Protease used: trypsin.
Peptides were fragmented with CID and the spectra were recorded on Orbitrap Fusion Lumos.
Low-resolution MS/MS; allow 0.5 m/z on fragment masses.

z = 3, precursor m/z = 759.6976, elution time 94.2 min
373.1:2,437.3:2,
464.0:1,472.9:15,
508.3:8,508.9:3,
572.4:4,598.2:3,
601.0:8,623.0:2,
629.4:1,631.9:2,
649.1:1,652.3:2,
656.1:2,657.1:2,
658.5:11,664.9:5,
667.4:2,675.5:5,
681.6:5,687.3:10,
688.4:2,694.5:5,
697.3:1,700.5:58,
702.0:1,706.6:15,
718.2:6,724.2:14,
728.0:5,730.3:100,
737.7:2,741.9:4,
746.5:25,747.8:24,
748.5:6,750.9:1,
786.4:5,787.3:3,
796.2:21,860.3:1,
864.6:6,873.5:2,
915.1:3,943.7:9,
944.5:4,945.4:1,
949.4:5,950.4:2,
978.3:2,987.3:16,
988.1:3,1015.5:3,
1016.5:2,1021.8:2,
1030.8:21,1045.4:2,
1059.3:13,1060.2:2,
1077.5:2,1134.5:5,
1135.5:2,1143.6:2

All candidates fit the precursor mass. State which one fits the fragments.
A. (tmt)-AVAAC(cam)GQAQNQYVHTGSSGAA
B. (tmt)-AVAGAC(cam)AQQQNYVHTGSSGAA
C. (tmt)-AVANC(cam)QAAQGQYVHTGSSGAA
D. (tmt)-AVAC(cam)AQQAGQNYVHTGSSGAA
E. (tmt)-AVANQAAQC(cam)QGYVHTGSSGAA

C, that is, (tmt)-AVANC(cam)QAAQGQYVHTGSSGAA.

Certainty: near certain, 99%
Annotation: 687.3 [y8], 786.4 [y9 +V], 949.4 [y10 +Y], 1134.5 [y12 +GQ], 667.4 [y14^2+ +AQ], 472.9 [b7^2+], 1015.5 [b8 +A], 508.3 [b8^2+], 1143.6 [b9 +Q], 601.0 [b10^2+ +G], 664.9 [b11^2+ +Q], 746.5 [b12^2+ +Y], 796.2 [b13^2+ +V], 864.6 [b14^2+ +H], 915.1 [b15^2+ +T], 943.7 [b16^2+ +G], 987.3 [b17^2+ +S], 1030.8 [b18^2+ +S], 1059.3 [b19^2+ +G], 658.5 [y14-H2O^2+], 688.4 [y8 isotope], 787.3 [y9 isotope], 950.4 [y10 isotope], 1016.5 [b8 isotope], 1135.5 [y12 isotope]